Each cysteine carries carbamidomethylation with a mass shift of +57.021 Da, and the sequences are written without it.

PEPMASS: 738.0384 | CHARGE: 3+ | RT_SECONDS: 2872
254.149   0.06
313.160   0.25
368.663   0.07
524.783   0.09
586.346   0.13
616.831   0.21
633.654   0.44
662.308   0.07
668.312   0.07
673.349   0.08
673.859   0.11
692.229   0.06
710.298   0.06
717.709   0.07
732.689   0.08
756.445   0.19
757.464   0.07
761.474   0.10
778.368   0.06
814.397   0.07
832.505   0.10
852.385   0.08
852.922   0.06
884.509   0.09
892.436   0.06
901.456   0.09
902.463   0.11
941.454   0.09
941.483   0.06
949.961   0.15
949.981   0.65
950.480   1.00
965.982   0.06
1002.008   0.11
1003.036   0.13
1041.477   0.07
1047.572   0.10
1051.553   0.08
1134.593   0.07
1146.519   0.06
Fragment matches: none
Putative peptide: unidentified

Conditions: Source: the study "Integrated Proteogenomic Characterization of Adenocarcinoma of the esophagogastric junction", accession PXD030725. The sample is from Homo sapiens. Experimental condition: material: esophagogastric junction tissue. Cleaved with trypsin. The instrument used was autoflex.